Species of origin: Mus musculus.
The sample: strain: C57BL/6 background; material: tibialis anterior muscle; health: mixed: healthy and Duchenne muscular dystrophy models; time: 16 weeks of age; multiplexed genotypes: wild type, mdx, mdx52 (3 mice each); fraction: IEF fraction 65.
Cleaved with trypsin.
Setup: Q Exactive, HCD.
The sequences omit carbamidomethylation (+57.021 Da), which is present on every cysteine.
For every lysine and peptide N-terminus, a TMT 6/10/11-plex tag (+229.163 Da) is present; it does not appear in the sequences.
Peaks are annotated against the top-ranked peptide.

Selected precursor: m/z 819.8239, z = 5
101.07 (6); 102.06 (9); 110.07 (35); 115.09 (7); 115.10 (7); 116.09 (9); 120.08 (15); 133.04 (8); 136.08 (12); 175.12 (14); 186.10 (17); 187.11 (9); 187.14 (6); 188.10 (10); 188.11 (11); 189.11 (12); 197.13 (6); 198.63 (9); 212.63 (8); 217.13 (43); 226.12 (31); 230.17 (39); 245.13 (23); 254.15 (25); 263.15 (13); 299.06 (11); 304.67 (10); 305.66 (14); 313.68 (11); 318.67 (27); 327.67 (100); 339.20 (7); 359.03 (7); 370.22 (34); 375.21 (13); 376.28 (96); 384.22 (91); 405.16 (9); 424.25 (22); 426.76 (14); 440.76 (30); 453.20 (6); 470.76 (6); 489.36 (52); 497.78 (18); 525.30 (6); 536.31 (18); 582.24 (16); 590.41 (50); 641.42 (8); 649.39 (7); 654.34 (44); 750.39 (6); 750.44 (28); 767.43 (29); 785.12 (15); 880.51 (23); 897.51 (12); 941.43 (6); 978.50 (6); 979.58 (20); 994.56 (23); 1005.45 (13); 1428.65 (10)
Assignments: 376.28 -> y1 | 489.36 -> y2 | 590.41 -> y3 | 750.44 -> y4 | 897.51 -> y5 | 994.56 -> y6 | 497.78 -> y6 2+ | 424.25 -> b2 | 212.63 -> b2 2+ | 525.30 -> b3 | 263.15 -> b3 2+ | 654.34 -> b4 | 327.67 -> b4 2+ | 767.43 -> b5 | 384.22 -> b5 2+ | 880.51 -> b6 | 440.76 -> b6 2+ | 979.58 -> b7 | 254.15 -> b3-H2O 2+ | 318.67 -> b4-H2O 2+ | 375.21 -> b5-H2O 2+ | 197.13 -> internal VP | 217.13 -> internal PF-CO | 226.12 -> internal PQ | 245.13 -> internal PF | 339.20 -> internal PQL | 405.16 -> internal PFC | 453.20 -> internal PPEE | 582.24 -> internal PPEEE | 101.07 -> imm(Q) | 102.06 -> imm(E) | 110.07 -> imm(H) | 120.08 -> imm(F) | 133.04 -> imm(C(cam)) | 136.08 -> imm(Y) | 230.17 -> whole tag
Proposed sequence: GHTEIIVPQLTESYNSHRDPPEEEIPFCTLK (fairly high)
Modifications: only the fixed ones; Formula: C176[13C]8H286N44[15N]2O57S; Monoisotopic mass: 4094.0825 Da; Precursor error: +0.2 ppm; Matched intensity: 76%; Organism: Mus musculus; Measured neutral mass: 4094.083 Da; Residues whose order the peaks leave open: G1-H2, P8-I25